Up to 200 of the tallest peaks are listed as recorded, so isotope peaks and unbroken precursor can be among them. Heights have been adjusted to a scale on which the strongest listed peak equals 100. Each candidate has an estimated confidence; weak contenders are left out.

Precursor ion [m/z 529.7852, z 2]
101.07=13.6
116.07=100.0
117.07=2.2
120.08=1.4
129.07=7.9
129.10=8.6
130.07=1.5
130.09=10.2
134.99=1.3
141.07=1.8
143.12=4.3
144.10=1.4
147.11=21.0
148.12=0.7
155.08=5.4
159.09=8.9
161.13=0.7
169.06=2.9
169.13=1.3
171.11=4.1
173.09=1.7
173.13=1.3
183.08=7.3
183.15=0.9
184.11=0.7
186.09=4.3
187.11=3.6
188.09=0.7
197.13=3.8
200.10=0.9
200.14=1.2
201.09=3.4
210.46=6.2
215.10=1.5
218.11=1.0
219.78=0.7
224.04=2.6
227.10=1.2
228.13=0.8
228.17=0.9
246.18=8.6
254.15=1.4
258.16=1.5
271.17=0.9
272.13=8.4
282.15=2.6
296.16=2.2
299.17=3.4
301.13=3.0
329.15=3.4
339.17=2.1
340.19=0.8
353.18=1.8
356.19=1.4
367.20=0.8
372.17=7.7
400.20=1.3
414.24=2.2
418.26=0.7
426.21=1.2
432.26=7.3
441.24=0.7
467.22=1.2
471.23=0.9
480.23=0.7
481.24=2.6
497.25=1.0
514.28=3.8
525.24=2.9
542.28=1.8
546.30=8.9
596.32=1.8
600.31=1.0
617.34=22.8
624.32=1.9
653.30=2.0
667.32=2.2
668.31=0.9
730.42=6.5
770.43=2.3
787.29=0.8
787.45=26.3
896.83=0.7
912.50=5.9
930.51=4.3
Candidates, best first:
1. GAE[+14.0157]GLANWVK: probable
Mods: methylation on E3
Monoisotopic mass: 1057.5556 Da
Precursor error: +0.2 ppm
Backbone bonds with an ion: 8 of 9
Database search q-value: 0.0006
Source protein: Pyruvate carboxylase (pyc, Q9KWU4)
Residues: 520-529
Species: Bacillus subtilis
Precursor neutral mass: 1057.556 Da
Stretches of unproven order: G1-A2
Fragment matches:
* 101.07 = a2
* 129.07 = b2
* 129.10 = y1-H2O
* 130.09 = y1-NH3
* 143.12 = internal-GL-CO
* 147.11 = y1
* 148.12 = y1 isotope
* 159.09 = W immonium
* 171.11 = internal-GL
* 173.09 = internal-E[+14.0157]G-CO
* 183.08 = internal-E[+14.0157]G-H2O
* 186.09 = internal-AN
* 187.11 = internal-AE[+14.0157]-CO
* 201.09 = internal-E[+14.0157]G
* 215.10 = internal-AE[+14.0157]
* 228.17 = y2-H2O
* 246.18 = y2
* 272.13 = b3
* 299.17 = internal-LAN
* 301.13 = internal-NW
* 329.15 = b4
* 356.19 = internal-GLAN
* 372.17 = internal-ANW
* 400.20 = internal-NWV
* 432.26 = y3
* 471.23 = internal-ANWV
* 546.30 = y4
* 617.34 = y5
* 730.42 = y6
* 770.43 = y7-NH3
* 787.45 = y7
* 912.50 = y8-H2O
* 930.51 = y8

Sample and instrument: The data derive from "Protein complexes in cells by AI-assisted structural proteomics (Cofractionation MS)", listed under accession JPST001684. organism=Bacillus subtilis subsp. subtilis str. 168. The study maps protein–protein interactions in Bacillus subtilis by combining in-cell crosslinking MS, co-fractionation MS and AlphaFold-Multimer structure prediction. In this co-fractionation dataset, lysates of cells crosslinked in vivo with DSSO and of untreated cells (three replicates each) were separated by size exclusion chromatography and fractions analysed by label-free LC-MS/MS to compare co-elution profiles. Experimental condition: strain: 168. The peptides result from digestion with trypsin. The mass spectrometer was Q Exactive.